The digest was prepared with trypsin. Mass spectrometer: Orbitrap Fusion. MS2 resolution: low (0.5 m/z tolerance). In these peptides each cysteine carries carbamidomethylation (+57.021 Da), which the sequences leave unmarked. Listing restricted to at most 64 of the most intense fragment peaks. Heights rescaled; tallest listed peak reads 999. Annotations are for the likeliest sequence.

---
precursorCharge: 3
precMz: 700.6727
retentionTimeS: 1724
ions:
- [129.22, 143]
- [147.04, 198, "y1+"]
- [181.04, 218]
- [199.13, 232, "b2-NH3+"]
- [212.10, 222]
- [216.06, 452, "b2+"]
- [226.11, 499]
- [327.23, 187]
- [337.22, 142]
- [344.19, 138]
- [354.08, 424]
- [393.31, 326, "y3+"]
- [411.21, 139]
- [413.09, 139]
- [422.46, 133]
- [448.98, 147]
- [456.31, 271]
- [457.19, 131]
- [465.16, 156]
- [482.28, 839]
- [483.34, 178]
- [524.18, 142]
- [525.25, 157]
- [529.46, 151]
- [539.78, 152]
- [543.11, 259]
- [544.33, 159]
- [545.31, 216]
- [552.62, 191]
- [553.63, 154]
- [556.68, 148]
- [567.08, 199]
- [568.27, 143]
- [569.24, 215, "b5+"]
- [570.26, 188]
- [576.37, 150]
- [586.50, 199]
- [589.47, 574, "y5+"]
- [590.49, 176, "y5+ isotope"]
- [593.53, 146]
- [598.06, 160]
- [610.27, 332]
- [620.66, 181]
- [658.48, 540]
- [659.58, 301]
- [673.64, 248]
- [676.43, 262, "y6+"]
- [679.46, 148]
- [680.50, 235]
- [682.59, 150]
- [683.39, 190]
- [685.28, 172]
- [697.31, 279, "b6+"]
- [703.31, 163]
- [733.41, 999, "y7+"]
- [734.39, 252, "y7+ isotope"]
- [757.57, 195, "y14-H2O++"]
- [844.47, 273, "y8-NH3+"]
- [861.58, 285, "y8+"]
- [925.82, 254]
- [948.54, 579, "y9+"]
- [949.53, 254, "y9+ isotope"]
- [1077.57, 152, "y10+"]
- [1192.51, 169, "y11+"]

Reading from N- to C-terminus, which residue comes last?
Lysine (K).

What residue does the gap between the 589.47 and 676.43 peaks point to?
Observed difference: 86.96. Matching residue: serine (S). Residue mass: 87.03.

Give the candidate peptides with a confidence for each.
  SQPQQQPNDESQGSPVFVK (0.99)

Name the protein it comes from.
T3F20.1 protein (T3F20.1, Q9LPI3), residues 464 to 482; number of other genes with the same peptide: 6.